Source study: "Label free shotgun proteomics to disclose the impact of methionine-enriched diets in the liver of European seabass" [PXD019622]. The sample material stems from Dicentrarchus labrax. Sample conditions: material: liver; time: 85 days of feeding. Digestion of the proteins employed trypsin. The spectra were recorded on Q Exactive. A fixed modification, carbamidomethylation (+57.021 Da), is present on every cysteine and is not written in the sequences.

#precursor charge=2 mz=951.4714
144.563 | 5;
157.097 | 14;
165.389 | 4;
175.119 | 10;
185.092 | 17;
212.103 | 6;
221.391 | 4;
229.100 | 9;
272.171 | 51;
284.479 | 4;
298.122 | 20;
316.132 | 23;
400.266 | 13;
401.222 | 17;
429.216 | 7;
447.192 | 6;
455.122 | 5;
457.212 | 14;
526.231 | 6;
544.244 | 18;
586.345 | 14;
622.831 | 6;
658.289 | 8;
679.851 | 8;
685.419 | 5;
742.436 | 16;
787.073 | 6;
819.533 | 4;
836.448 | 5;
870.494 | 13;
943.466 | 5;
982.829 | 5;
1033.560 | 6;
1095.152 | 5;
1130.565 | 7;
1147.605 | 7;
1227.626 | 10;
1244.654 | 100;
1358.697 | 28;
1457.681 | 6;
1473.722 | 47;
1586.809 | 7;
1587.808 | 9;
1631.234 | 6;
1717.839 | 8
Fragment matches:
  175.119 y1
  272.171 y2
  400.266 y3
  586.345 y4
  685.419 y5
  742.436 y6
  870.494 y7
  1033.560 y8
  1147.605 y9
  1244.654 y10
  622.831 y10²⁺
  1358.697 y11
  679.851 y11²⁺
  1473.722 y12
  1586.809 y13
  1717.839 y14
  185.092 b2
  316.132 b3
  429.216 b4
  544.244 b5
  658.289 b6
  1130.565 y9-NH3
  1227.626 y10-NH3
  298.122 b3-H2O
  526.231 b5-H2O
  157.097 a2
  401.222 a4
  212.103 internal-NP
  229.100 internal-PM
  457.212 internal-PMID
  1587.808 y13 isotope
Putative peptide: SPMIDNPNYQGVWKPR (secure)
Modifications: none; Chemical formula: C85H128N24O24S; Calculated monoisotopic mass: 1900.9254 Da; Precursor error: +1.5 ppm; Bond coverage: 14 of 15; Protein match: Calnexin (canx, A0A8C4NQV1); Residues whose order the peaks leave open: S1-P2